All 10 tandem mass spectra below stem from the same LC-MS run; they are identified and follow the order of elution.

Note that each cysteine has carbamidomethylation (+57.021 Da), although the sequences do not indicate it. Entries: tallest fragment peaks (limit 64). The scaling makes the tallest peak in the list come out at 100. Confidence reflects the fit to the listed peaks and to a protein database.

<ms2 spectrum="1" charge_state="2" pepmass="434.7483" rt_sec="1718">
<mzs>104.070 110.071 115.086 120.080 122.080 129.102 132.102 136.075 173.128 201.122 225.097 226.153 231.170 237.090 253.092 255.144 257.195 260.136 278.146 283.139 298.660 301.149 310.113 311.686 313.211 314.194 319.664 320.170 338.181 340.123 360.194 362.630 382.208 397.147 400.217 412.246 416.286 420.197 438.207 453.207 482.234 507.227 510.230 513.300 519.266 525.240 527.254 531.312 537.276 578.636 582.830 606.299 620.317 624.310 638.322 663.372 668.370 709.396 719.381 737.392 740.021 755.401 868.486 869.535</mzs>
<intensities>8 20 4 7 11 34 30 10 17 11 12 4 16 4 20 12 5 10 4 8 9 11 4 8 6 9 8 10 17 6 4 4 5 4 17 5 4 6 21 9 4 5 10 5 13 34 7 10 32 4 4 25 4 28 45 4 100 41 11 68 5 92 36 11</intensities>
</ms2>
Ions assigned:
y1 132.102
y2 231.170
y4 416.286
y5 531.312
y6 668.370
y7 755.401
b2 201.122
b3 338.181
b4 453.207
b5 510.230
b6 638.322
b6²⁺ 319.664
b7 737.392
y5-H2O 513.300
b3-H2O 320.170
b6-H2O 620.317
b7-H2O 719.381
b7-H2O²⁺ 360.194
a2 173.128
a5 482.234
a7 709.396
p 868.486
internal-SH 225.097
internal-HD 253.092
internal-DGK 301.149
internal-HDG 310.113
internal-SHD 340.123
internal-SHDG 397.147
internal-DGKV 400.217
internal-HDGK 438.207
H immonium 110.071
Peptide: LSHDGKVL
How sure: 99%
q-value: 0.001
Order taken from the database: none

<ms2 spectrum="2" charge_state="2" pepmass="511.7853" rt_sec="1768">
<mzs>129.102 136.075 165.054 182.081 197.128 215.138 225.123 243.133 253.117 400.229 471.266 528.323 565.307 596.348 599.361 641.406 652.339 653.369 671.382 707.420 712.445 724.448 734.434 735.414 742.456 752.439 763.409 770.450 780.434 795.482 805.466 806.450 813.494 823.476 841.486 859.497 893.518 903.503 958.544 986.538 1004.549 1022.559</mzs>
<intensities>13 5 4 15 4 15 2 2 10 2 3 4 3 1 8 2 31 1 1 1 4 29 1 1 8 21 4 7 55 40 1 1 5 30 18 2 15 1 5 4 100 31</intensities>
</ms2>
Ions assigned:
y1 182.081
y2 253.117
y5 565.307
y6 652.339
y7 780.434
y8 893.518
b2 243.133
b6 671.382
b7 770.450
b8 841.486
y7-NH3 763.409
b2-H2O 225.123
b5-H2O 596.348
b6-H2O 653.369
b7-H2O 752.439
b8-H2O 823.476
a2 215.138
a7 742.456
a8 813.494
p 1022.559
internal-SRGV 400.229
Y immonium 136.075
Peptide: ELKSRGVAY
How sure: 99%
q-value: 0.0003
Order taken from the database: R5-G6

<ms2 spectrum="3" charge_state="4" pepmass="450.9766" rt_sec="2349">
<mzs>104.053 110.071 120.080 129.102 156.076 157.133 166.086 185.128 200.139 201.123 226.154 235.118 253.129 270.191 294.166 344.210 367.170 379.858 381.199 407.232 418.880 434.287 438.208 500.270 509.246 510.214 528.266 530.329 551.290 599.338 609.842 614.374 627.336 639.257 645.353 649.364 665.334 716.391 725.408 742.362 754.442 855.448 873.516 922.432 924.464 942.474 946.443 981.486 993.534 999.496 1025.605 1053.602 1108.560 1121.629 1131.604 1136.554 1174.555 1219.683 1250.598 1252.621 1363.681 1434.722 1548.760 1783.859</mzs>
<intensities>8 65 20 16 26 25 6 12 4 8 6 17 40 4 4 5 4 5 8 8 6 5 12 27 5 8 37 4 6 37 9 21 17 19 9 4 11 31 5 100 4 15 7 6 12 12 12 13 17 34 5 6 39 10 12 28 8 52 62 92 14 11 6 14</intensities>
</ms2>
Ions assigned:
y1 156.076
y2 253.129
y3 367.170
y4 438.208
y5 551.290
y6 665.334
y9 946.443
y11 1174.555
b2 294.166
b3 381.199
b4 528.266
b5 627.336
b6 742.362
b7 855.448
b8 942.474
b9 999.496
b10 1136.554
b11 1250.598
b12 1363.681
b13 1434.722
b14 1548.760
y2-H2O 235.118
b8-H2O 924.464
b9-H2O 981.486
a4 500.270
a5 599.338
a10 1108.560
internal-LA-CO 157.133
internal-LA 185.128
internal-LS 201.123
H immonium 110.071
F immonium 120.080
Peptide: HRSFVDLSGHNLANPH
How sure: 99%
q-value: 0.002
Order taken from the database: H1-R2

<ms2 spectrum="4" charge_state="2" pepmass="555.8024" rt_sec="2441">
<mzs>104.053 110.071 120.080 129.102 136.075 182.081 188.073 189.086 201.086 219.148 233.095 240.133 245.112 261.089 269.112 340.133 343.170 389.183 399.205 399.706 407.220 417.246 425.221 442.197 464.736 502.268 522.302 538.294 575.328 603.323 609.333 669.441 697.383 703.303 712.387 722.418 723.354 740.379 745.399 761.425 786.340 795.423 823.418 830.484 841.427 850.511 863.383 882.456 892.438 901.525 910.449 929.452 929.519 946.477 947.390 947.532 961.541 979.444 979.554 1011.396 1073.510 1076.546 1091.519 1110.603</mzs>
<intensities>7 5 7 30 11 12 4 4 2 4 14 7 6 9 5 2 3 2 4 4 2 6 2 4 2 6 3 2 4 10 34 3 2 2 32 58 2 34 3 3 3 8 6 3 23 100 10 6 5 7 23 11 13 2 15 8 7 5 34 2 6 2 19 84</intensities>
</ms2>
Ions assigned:
y1 182.081
y4 522.302
y5 609.333
y6 722.418
y7 850.511
y8 979.554
b2 261.089
b3 389.183
b4 502.268
b6 745.399
b8 929.519
y7-NH3²⁺ 417.246
y8-H2O 961.541
a2 233.095
a8 901.525
M immonium 104.053
Y immonium 136.075
Peptide: MEKLSRLAY
How sure: 99%
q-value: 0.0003
Order taken from the database: L7-A8

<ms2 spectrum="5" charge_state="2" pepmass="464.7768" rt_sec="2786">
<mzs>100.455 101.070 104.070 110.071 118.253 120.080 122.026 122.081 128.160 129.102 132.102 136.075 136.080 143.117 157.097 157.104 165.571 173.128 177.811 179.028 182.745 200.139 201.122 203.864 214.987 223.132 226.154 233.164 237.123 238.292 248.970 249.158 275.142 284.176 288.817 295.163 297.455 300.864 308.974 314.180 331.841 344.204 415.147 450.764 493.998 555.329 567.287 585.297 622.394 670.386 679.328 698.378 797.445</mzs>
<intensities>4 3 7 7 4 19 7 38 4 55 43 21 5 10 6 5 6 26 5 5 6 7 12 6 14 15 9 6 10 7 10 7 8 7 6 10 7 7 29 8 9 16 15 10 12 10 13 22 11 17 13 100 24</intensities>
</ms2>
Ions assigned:
y1 132.102
b2 200.139
b3 314.180
b6 585.297
b7 698.378
b8 797.445
b6-H2O 567.287
a7 670.386
Peptide: KANPSSLVL
How sure: 99%
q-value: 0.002
Order taken from the database: K1-A2, P4-S6

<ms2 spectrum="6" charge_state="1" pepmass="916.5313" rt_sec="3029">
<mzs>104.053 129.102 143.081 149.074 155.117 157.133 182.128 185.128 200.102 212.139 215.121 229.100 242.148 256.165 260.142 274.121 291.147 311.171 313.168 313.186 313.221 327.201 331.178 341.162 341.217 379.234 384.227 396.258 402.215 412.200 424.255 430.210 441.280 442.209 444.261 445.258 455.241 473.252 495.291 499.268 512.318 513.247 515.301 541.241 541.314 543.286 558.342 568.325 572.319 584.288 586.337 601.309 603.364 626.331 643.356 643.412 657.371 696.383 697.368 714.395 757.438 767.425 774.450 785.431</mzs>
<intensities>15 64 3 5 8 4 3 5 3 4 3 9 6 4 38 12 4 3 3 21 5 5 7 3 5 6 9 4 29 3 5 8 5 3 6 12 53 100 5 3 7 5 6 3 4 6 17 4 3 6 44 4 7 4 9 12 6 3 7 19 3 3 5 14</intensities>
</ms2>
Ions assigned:
y6 643.412
y7 774.450
b2 143.081
b3 274.121
b4 402.215
b5 473.252
b6 586.337
b7 714.395
b8 785.431
y2-H2O 185.128
y3-H2O 313.186
b5-H2O 455.241
b6-H2O 568.325
b7-H2O 696.383
b7-NH3 697.368
b8-H2O 767.425
a5 445.258
a6 558.342
a8 757.438
internal-QA 200.102
internal-LQ 242.148
internal-MK 260.142
internal-KAL 313.221
internal-AMK 331.178
internal-KALQ 441.280
internal-MKAL 444.261
M immonium 104.053
Peptide: AAMKALQAL
How sure: 99%
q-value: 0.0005
Order taken from the database: none

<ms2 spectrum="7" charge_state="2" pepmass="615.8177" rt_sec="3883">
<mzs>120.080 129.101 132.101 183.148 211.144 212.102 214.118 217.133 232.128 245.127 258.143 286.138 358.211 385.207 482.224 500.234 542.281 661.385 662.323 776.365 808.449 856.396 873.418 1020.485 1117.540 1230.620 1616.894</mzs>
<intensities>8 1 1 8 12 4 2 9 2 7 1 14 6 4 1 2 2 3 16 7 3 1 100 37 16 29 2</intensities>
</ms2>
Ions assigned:
y5 662.323
y6 776.365
y7 873.418
y8 1020.485
y9 1117.540
b2 211.144
b3 358.211
y7-NH3 856.396
a2 183.148
p 1230.620
internal-PN 212.102
internal-PF-CO 217.133
internal-PF 245.127
F immonium 120.080
Peptide: LPFPNPERNF
How sure: 99%
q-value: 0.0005
Order taken from the database: P6-F10

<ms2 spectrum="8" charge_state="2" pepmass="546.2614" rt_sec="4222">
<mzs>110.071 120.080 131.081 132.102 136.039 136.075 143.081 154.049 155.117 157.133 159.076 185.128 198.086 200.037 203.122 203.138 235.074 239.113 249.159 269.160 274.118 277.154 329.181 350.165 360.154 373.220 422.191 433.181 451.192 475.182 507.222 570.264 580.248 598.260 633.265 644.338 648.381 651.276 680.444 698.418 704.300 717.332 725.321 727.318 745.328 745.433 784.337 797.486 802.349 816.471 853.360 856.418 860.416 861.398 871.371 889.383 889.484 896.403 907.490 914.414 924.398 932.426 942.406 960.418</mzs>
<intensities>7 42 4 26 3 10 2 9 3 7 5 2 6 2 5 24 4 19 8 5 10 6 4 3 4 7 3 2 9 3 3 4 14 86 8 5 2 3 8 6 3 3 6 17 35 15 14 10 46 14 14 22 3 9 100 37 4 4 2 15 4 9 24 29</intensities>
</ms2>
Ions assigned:
y1 132.102
y2 203.138
b2 239.113
b4 451.192
b5 598.260
b6 745.328
b7 802.349
b8 889.383
b9 960.418
y2-H2O 185.128
y4-H2O 329.181
b4-H2O 433.181
b5-H2O 580.248
b6-H2O 727.318
b7-H2O 784.337
b8-H2O 871.371
b9-H2O 942.406
a5 570.264
a6 717.332
a9 932.426
internal-SA-CO 131.081
internal-SA 159.076
internal-PDF 360.154
internal-PDFF 507.222
internal-PDFFGS 651.276
H immonium 110.071
F immonium 120.080
Peptide: HTPDFFGSAL
How sure: 99%
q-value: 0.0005
Order taken from the database: H1-T2, P3-D4

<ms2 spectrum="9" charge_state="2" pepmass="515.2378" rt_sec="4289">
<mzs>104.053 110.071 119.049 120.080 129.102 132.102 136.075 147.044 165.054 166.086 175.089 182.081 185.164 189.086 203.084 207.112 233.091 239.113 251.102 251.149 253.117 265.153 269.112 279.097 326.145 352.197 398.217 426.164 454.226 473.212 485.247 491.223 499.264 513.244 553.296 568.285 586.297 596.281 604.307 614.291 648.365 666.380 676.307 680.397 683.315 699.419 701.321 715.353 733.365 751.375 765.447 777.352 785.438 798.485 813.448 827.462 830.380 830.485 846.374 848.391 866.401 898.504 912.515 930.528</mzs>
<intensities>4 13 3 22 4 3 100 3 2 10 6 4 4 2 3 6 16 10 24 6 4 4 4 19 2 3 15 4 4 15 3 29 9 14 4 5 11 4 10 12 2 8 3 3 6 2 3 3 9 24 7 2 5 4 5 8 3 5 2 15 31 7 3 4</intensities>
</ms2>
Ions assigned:
y1 166.086
y2 253.117
y4 491.223
y5 604.307
y6 751.375
y7 866.401
b2 279.097
b3 426.164
b5 676.307
b6 777.352
y4-H2O 473.212
y5-H2O 586.297
y6-H2O 733.365
y7-H2O 848.391
b7-H2O 846.374
a2 251.102
internal-TS 189.086
internal-HT 239.113
internal-IH 251.149
internal-HTS 326.145
internal-IHT 352.197
internal-FIH 398.217
internal-FIHT 499.264
internal-DFIH 513.244
H immonium 110.071
F immonium 120.080
Y immonium 136.075
Peptide: YDFIHTSF
How sure: 99%
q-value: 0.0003
Order taken from the database: none

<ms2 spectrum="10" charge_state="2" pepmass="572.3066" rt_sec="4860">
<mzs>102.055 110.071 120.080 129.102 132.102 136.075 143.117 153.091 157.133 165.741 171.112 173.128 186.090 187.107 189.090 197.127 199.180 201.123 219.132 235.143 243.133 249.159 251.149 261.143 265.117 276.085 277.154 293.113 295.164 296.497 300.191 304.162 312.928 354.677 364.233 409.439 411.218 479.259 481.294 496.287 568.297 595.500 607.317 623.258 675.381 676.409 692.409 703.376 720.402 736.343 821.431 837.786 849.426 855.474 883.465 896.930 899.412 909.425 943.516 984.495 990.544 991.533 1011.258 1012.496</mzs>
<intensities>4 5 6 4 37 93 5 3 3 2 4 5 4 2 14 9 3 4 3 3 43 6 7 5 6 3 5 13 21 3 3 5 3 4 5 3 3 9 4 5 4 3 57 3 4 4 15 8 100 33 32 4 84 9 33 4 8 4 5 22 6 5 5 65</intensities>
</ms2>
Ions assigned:
y1 132.102
y2 261.143
b2 251.149
b3 364.233
b4 479.259
b5 607.317
b5²⁺ 304.162
b6 720.402
b7 883.465
b8 1012.496
y2-H2O 243.133
b6-NH3 703.376
a6 692.409
a7 855.474
internal-LY-CO 249.159
internal-YE-CO 265.117
internal-LY 277.154
internal-YE 293.113
E immonium 102.055
H immonium 110.071
Y immonium 136.075
Peptide: HLLDQLYEL
How sure: 99%
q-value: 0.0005
Order taken from the database: H1-L2

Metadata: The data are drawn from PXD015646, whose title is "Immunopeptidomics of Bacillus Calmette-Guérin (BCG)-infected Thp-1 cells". Take into account that no protease digestion was applied to these peptides. Mass spectrometer used: Orbitrap Fusion Lumos.